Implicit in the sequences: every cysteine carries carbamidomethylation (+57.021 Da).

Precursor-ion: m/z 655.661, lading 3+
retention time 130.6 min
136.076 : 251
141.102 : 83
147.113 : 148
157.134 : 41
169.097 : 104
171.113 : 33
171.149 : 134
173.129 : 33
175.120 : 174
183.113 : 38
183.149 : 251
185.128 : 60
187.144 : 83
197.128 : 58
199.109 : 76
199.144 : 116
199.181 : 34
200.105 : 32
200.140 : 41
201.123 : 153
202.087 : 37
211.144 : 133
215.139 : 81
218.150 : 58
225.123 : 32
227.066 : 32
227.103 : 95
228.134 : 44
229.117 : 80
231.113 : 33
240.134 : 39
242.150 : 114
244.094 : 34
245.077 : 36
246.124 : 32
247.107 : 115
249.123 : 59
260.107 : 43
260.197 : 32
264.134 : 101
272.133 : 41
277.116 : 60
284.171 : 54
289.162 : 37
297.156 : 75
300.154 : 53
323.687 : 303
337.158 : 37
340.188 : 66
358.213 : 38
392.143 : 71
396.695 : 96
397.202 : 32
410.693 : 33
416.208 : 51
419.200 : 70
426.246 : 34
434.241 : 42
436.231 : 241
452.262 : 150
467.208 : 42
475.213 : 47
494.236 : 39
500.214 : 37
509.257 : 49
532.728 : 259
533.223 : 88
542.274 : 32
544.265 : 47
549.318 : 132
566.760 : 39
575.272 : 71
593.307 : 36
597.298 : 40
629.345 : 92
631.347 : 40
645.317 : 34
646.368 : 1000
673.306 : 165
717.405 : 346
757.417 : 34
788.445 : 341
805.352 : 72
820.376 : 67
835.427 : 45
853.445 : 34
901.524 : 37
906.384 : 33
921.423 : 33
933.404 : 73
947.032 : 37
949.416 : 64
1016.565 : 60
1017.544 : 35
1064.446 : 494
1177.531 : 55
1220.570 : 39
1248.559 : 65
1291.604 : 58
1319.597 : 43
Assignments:
175.120 → y1 +R
289.162 → y2 +N
436.231 → y3 +F
549.318 → y4 +I
646.368 → y5 +P
323.687 → y5++
717.405 → y6 +A
788.445 → y7 +A
901.524 → y8 +L
853.445 → y14++
260.107 → b2 +MQ
416.208 → b3 +R
544.265 → b4 +Q
673.306 → b5 +E
337.158 → b5++
820.376 → b6 +F
410.693 → b6++
949.416 → b7 +E
475.213 → b7++
1064.446 → b8 +D
532.728 → b8++
1177.531 → b9 +L
1248.559 → b10 +A
1319.597 → b11 +A
272.133 → y2-NH3
419.200 → y3-NH3
629.345 → y5-NH3
645.317 → a5
921.423 → a7
1220.570 → a10
1291.604 → a11
141.102 → int AP-CO
157.134 → int LA-CO
169.097 → int AP
183.149 → int PI-CO
185.128 → int LA
201.123 → int DL-CO
211.144 → int PI
227.066 → int ED-H2O
229.117 → int DL
240.134 → int AAP
245.077 → int ED
249.123 → int EF-CO
277.116 → int EF
300.154 → int DLA
358.213 → int PIF
392.143 → int FED
Plausible peptides: {"MQRQEFEDLAAPIFNR": 0.99}
Molecular formula: C86H133N25O26S; Calculated monoisotopic mass: 1963.9574 Da; Explained intensity: 63%; Organism: Caenorhabditis elegans; Measured neutral mass: 1963.961 Da; Stretches of unproven order: M1-Q2

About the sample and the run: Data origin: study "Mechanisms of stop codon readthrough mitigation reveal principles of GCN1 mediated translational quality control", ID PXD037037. The study's record names Caenorhabditis elegans and Homo sapiens. Proteins were cut into peptides with trypsin. The peptide ions were fragmented by HCD; the mass spectrometer was Q Exactive HF.